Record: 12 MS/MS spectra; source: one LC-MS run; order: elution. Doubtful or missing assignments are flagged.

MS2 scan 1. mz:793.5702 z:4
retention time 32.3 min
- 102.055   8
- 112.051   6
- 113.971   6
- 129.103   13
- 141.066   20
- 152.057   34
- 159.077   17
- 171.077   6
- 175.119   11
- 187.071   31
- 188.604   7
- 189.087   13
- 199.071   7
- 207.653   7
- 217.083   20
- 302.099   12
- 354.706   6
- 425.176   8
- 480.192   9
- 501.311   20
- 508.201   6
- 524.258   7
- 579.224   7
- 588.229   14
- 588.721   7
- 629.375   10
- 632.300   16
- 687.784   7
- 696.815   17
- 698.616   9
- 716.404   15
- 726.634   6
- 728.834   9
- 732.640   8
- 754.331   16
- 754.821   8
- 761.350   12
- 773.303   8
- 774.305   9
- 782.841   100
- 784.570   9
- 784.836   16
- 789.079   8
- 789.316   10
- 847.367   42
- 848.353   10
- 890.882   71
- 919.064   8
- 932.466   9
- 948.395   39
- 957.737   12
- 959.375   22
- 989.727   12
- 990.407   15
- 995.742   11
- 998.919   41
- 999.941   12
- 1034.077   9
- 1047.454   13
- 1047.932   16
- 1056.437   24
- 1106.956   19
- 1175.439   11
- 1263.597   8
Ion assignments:
- y1 +R, 175.119
- y4 +PTK, 501.311
- y6 +GA, 629.375
- y7 +S, 716.404
- y9 +SE, 932.466
- y10^2 +D, 524.258
- y12 +TD, 1263.597
- y12^2, 632.300
- y13^2 +E, 696.815
- y14^2 +D, 754.331
- y15^2 +G, 782.841
- y16^2 +E, 847.367
- y17^2 +S, 890.882
- y18^2 +D, 948.395
- y19^2 +T, 998.919
- y20^2 +D, 1056.437
- y21^2 +T, 1106.956
- y27^3, 919.064
- y29^3 +DD, 995.742
- y30^3 +D, 1034.077
- b2 +AD, 187.071
- b3 +D, 302.099
- b8, 774.305
- b10 +GQ, 959.375
- b10^2, 480.192
- b12 +TD, 1175.439
- b12^2, 588.229
- y19-17^2, 990.407
- y20-17^2, 1047.932
- b12-18^2, 579.224
- a2, 159.077
- parent-18^4, 789.079
- parent-17^4, 789.316
- internal TD-28, 189.087
- internal TD-18, 199.071
- internal TD, 217.083
- imm. E, 102.055
Match: ADDDGKGN[Deamidated]GQTDTDSEGDETDDSESGAPTKR (prob. 0.85)
Modified residues: deamidation on N8
Formula: C120H187N37O64
Error: +0.0 ppm
Order taken from the database: G5-N8, G9-Q10, T20-D21, S23-E24, G26-A27, P28-K30

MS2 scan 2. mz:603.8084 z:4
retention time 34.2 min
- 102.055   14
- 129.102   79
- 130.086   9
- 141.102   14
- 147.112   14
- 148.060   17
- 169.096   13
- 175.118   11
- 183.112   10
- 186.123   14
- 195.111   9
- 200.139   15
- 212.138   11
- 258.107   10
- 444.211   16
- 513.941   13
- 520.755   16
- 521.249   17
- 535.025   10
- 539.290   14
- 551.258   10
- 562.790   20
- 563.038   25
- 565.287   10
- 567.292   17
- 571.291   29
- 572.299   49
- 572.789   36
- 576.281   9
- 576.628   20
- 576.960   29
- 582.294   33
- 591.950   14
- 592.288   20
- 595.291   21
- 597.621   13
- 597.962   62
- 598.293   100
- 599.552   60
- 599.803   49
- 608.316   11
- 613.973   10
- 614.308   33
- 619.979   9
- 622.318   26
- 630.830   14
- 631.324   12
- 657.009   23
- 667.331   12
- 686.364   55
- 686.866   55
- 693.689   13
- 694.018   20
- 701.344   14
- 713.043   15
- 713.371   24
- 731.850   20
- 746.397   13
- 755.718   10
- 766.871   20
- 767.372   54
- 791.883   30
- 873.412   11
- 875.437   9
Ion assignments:
- y1 +E, 148.060
- y4 +PAQ, 444.211
- y5 +K, 572.299
- y6 +E, 701.344
- y10^2, 520.755
- b11^2, 622.318
- b12^2 +K, 686.364
- b14^3 +PA, 513.941
- b17^3 +GNE, 613.973
- y2-18, 258.107
- y11-17^2, 576.281
- imm. E, 102.055
- b17^3 iso1, 614.308
- b12^2 iso1, 686.866
Match: RPNNPPRPQGEKPAGNEKPAQE via the M+1 peak (prob. 0.35)

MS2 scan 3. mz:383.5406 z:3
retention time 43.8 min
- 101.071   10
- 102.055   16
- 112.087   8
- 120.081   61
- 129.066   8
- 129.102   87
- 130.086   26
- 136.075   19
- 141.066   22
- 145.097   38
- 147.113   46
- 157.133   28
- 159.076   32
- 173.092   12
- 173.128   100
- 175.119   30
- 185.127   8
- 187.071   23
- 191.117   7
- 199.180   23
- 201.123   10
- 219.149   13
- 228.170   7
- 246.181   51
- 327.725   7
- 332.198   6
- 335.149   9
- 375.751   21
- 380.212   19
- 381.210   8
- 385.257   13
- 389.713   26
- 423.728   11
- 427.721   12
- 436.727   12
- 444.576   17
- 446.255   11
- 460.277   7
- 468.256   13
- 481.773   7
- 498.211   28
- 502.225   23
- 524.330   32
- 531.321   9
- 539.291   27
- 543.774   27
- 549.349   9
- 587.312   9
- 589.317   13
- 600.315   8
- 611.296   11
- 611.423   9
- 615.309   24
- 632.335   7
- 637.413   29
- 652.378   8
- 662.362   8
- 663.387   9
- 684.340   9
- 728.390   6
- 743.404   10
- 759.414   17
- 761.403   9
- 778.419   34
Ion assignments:
- y1 +R, 175.119
- y4 +FVK, 549.349
- y5 +N, 663.387
- y5^2, 332.198
- y6 +N[Deamidated], 778.419
- y6^2, 389.713
- y7^2 +L, 446.255
- y8^2 +A, 481.773
- b2 +GE, 187.071
- y3-17, 385.257
- a2, 159.076
- imm. E, 102.055
- imm. R-17, 112.087
- imm. F, 120.081
Match: GEALN[Deamidated]NFVKR (prob. 0.98)
Modified residues: deamidation on N5
Formula: C50H81N15O16
Error: +1.2 ppm
Order taken from the database: G1-E2, F7-K9

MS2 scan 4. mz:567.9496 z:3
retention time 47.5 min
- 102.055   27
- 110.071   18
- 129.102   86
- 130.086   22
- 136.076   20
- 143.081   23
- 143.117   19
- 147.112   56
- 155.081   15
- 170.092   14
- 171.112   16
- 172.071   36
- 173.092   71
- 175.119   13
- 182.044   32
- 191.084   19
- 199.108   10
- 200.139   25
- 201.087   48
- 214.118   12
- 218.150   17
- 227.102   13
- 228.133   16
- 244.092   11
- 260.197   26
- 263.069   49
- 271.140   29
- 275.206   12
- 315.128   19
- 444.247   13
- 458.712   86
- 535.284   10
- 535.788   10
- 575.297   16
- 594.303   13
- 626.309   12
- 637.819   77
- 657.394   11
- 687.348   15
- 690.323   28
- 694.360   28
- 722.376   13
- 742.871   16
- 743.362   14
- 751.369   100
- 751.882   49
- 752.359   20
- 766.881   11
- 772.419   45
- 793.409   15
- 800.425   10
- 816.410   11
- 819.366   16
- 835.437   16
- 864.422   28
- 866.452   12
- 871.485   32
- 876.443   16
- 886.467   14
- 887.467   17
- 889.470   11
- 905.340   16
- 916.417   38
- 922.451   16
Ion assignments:
- y1 +K, 147.112
- y2 +A, 218.150
- y10^2, 594.303
- y11^2 +S, 637.819
- y12^2 +L, 694.360
- b2 +AE, 201.087
- b3 +N, 315.128
- y1-18, 129.102
- y1-17, 130.086
- y2-18, 200.139
- y13-17^2, 742.871
- a2, 173.092
- imm. E, 102.055
Match: AENLSQNIDRN[Deamidated]DLAK (prob. 0.40); alternatively AENLSQN[Deamidated]IDRNDLAK (prob. 0.35); alternatively AENLSQ[Deamidated]NIDRNDLAK (prob. 0.10)
Too few site-determining ions to place the modification firmly.

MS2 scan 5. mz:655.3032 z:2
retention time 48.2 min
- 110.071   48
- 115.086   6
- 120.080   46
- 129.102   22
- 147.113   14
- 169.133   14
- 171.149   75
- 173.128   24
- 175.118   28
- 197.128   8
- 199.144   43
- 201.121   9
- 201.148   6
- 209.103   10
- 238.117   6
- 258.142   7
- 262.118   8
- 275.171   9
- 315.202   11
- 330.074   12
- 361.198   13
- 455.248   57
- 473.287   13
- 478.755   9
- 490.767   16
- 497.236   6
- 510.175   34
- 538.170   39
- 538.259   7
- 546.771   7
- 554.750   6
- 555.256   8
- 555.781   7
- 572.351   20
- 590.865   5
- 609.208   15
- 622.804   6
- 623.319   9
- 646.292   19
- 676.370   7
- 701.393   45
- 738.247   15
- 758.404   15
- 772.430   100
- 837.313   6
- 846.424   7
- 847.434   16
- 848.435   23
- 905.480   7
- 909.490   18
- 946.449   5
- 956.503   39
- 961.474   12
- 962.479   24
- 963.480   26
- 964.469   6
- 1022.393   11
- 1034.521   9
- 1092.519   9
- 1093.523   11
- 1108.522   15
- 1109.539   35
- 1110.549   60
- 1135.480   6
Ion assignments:
- y1 +R, 175.118
- y4 +NAI, 473.287
- y5 +V, 572.351
- y6 +E, 701.393
- y7 +A, 772.430
- y8 +H, 909.490
- y8^2, 455.248
- y9^2 +A, 490.767
- b3 +C[Pyro-carbamidomethyl]GE, 330.074
- b5 +AH, 538.170
- b6 +A, 609.208
- b7 +E, 738.247
- b8 +V, 837.313
- b10 +NA, 1022.393
- b11 +I, 1135.480
- y10-17^2, 546.771
- a5, 510.175
- parent-18^2, 646.292
- imm. H, 110.071
Match: C[Pyro-carbamidomethyl]GEAHAEVNAIR (prob. 0.70)

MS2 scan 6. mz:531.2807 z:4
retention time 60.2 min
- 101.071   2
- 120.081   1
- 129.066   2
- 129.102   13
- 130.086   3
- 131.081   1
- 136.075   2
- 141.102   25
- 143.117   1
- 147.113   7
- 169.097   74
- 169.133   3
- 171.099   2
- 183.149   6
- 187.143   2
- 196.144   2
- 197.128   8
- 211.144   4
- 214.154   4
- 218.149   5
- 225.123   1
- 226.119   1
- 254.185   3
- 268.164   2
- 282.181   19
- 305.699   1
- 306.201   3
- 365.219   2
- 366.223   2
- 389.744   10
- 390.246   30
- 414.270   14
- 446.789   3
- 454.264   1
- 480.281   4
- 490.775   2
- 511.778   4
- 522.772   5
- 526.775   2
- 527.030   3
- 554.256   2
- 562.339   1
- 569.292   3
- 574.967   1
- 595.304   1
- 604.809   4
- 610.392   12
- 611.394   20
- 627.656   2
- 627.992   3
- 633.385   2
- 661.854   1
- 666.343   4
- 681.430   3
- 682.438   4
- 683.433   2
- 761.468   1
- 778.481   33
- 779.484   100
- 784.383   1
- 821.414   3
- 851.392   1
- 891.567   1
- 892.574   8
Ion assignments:
- y1 +K, 147.113
- y4 +YGL, 480.281
- y5 +D, 595.304
- y6 +A, 666.343
- y8^2 +KL, 454.264
- y9^2 +D, 511.778
- y10^2 +N[Deamidated], 569.292
- y11^2 +A, 604.809
- y16^3, 574.967
- y18^3 +GT, 627.656
- y1-18, 129.102
- y1-17, 130.086
- b2-17, 225.123
- b6-18, 554.256
- b8-17, 784.383
- a1, 101.071
- a2, 214.154
- parent-18^4, 526.775
- imm. Y, 136.075
- parent-18^4 iso1, 527.030
- y18^3 iso1, 627.992
Match: QIGTGDKTIAN[Deamidated]DKLADYGLK (prob. 0.90)
Modified residues: deamidation on N11
Formula: C92H152N24O33
Error: -0.8 ppm
Order taken from the database: Q1-I2, G3-T4, G5-I9, K13-L14, Y17-L19

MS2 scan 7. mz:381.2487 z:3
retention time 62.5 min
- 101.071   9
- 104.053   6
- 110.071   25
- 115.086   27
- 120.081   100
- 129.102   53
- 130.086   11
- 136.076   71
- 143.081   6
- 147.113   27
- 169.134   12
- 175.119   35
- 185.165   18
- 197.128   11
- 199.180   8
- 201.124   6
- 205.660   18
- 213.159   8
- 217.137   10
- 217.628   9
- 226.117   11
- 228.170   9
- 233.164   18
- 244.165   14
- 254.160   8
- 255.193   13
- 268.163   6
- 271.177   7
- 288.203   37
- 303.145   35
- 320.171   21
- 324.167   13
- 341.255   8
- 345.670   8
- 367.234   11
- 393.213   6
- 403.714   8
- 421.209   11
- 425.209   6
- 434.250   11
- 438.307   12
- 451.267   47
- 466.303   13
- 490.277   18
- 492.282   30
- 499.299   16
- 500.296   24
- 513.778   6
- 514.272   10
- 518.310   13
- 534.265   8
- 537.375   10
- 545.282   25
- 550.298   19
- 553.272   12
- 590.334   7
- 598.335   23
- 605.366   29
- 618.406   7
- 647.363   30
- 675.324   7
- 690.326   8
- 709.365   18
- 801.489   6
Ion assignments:
- y1 +K, 147.113
- y3 +T[Dehydrated]Y, 393.213
- y4 +V, 492.282
- y5 +I, 605.366
- y7 +PV, 801.489
- b2 +VK, 228.170
- b3 +I, 341.255
- b4 +P, 438.307
- b5 +V, 537.375
- y1-18, 129.102
- y1-17, 130.086
- imm. Y, 136.076
Match: VKIPVIVT[Dehydrated]YK (prob. 0.85)
Modified residues: dehydration on T8
Formula: C57H96N12O12
Error: -2.4 ppm
Order taken from the database: V1-K2, T8-Y9

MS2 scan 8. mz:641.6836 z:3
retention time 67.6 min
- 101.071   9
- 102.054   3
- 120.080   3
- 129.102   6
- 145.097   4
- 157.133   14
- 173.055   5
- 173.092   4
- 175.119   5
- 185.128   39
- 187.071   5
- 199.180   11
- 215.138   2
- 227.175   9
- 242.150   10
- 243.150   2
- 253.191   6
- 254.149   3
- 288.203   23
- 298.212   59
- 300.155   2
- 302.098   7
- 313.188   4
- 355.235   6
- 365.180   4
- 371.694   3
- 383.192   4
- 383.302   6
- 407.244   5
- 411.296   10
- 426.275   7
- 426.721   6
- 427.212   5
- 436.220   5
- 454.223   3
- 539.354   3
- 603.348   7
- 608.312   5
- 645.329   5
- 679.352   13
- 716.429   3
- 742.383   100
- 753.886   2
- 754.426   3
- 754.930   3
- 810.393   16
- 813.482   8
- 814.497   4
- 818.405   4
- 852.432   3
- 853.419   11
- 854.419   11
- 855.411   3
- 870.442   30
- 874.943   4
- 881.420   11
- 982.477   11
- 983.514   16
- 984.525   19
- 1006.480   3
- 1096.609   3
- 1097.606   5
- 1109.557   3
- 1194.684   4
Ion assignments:
- y6, 603.348
- y7 +L, 716.429
- y8 +P, 813.482
- y8^2, 407.244
- y12, 1194.684
- y15^2 +ANK, 754.426
- b2 +GD, 173.055
- b3 +E, 302.098
- b11, 1109.557
- y1-18, 129.102
- imm. Q, 101.071
- imm. E, 102.054
- y15^2 iso1, 754.930
Match: GDEIANKPVANPLSALQGK via the M+1 peak (prob. 0.90)
Modified residues: none
Formula: C83H140N24O28
Order taken from the database: G1-D2, A5-K7, P8-N11, S14-K19

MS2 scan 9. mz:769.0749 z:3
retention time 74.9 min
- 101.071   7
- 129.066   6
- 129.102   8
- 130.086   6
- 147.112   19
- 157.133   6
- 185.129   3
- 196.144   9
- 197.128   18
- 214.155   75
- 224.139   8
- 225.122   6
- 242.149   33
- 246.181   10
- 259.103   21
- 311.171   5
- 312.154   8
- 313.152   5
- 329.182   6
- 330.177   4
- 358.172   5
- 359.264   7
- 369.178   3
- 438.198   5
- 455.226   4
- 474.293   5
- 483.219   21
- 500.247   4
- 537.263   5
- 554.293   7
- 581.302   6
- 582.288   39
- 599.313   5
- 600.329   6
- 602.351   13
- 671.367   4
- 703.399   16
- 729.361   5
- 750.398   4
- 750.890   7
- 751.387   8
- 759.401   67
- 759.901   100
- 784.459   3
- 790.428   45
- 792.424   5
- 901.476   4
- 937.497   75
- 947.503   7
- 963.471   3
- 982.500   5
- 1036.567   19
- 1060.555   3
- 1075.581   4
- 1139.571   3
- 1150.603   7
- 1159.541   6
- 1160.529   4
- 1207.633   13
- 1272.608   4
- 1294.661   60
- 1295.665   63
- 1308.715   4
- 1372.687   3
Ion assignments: no ion series assigned
Match: none found

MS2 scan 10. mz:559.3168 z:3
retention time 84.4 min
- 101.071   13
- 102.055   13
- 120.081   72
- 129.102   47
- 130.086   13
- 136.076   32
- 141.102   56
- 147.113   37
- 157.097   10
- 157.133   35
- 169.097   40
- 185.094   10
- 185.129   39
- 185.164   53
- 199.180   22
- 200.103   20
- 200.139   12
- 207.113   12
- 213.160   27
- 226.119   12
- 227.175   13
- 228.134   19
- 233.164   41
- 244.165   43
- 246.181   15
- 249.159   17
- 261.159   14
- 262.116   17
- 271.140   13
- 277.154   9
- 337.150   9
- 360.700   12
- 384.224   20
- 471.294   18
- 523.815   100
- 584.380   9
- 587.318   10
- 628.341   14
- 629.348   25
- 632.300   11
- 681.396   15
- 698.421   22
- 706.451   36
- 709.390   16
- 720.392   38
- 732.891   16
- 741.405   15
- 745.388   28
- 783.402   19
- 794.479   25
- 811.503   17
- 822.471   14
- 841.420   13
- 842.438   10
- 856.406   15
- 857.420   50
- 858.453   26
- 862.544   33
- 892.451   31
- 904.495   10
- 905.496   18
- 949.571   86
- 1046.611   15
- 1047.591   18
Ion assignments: no ion series assigned
Match: unidentified

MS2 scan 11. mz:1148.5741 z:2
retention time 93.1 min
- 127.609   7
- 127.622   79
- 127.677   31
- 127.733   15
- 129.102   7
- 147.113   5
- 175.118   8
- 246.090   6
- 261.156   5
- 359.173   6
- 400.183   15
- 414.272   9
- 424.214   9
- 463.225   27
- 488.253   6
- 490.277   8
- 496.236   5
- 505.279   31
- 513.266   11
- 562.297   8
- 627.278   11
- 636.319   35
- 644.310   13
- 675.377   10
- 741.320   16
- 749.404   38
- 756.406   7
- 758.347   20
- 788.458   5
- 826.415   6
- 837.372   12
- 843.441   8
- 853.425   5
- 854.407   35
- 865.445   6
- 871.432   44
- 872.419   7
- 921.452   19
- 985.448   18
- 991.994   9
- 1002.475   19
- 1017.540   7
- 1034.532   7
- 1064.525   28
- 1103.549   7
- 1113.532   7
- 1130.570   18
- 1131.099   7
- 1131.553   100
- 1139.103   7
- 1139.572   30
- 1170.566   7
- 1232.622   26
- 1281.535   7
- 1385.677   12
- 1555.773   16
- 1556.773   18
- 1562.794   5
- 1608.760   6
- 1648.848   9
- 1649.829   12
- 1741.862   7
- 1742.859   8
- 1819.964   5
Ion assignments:
- y1 +K, 147.113
- y2 +N, 261.156
- y3 +Y, 424.214
- y17, 1819.964
- b2 +NM, 246.090
- y1-18, 129.102
- b17-17, 1741.862
- b17-17^2, 871.432
- parent-17^2, 1139.572
- b17-17 iso1, 1742.859
Match: NMETATDVAAVKEGVELIYNK via the M+1 peak (prob. 0.30)

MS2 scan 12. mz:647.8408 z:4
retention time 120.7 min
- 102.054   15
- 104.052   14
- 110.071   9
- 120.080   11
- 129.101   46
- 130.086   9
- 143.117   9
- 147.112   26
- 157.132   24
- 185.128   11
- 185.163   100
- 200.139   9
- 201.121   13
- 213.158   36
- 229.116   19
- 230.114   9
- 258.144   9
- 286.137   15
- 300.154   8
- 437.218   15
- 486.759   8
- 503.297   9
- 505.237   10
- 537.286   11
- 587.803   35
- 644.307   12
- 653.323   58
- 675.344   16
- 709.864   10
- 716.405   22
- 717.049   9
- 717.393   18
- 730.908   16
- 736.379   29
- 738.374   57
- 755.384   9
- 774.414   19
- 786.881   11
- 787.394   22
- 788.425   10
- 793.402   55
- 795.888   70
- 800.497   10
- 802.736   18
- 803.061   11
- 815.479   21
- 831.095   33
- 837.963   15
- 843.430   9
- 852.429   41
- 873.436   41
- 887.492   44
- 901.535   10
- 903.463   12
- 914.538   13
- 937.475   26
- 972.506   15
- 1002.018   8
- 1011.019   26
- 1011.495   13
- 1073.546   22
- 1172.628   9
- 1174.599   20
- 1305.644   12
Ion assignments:
- y1 +K, 147.112
- y13^2, 730.908
- y15^2 +DV, 837.963
- y16^2 +V, 887.492
- y21^3, 787.394
- y1-18, 129.101
- y1-17, 130.086
- y7-17, 815.479
- y8-17, 914.538
- a2, 200.139
- imm. E, 102.054
- imm. M, 104.052
- imm. H, 110.071
Match: NLC[Carbamidomethyl]HSTTVDVTNVSQVKELLAMK via the M+1 peak (prob. 0.50); alternatively N[Deamidated]LC[Carbamidomethyl]HSTTVDVTNVSQVKELLAMK (prob. 0.10)
Deamidation and a 13C precursor both add about 1 Da.

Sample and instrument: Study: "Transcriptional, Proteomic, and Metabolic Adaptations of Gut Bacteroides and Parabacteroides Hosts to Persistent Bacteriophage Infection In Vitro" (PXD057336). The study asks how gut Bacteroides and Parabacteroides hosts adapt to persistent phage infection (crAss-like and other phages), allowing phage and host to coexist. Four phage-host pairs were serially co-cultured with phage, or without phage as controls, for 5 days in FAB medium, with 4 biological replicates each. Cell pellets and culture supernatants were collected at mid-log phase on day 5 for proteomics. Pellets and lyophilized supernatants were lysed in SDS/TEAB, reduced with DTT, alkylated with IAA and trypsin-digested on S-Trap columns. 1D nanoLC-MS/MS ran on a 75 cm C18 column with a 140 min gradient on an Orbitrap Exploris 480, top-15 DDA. Enzyme: trypsin. Run on Orbitrap Exploris 480, fragmented with HCD.